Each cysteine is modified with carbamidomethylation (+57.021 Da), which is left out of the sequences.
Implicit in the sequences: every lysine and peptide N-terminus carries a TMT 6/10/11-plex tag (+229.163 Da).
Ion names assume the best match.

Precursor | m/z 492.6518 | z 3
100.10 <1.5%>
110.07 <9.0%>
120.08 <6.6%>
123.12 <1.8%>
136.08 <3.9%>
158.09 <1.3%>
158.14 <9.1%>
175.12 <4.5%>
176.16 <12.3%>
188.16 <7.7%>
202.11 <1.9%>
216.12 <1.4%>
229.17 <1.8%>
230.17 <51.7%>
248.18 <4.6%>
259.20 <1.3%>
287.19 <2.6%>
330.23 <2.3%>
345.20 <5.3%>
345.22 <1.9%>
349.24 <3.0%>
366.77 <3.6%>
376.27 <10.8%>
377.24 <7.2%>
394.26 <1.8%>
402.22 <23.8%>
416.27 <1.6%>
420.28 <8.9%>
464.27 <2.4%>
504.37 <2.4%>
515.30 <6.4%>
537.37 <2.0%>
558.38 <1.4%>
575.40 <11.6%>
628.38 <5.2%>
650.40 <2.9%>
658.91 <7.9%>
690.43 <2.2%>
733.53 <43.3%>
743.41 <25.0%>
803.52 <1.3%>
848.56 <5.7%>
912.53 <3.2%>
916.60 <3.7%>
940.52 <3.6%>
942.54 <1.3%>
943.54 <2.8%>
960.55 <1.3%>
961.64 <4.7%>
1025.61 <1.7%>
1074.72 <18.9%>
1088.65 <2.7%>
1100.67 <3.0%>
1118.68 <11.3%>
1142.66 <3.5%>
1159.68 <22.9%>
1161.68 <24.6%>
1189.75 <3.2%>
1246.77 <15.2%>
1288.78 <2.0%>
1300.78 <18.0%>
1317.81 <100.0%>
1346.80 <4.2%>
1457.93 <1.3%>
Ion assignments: 376.27 = y1 +K; 733.53 = y2 +K; 848.56 = y3 +D; 961.64 = y4 +L; 1074.72 = y5 +L; 1189.75 = y6 +D; 287.19 = b1 +G; 402.22 = b2 +D; 515.30 = b3 +L; 628.38 = b4 +L; 743.41 = b5 +D; 1100.67 = b6 +K; 416.27 = y3-NH3 2+; 259.20 = a1; 230.17 = cleaved tag
Best hit: GDLLDKK
Reliability: 0.99
Monoisotopic mass: 1474.9328 Da | Precursor mass error: +0.5 ppm | Share of listed intensity explained: 37% | Cleavages seen: 6 of 6 | Neutral mass: 1474.934 Da | Order taken from the database: none

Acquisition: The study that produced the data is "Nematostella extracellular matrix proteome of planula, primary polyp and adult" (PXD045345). Taxonomy: Nematostella vectensis. Conditions of this sample: material: decellularized mesoglea (extracellular matrix). Peptides were produced with trypsin as the protease. Analysis was carried out on Q Exactive.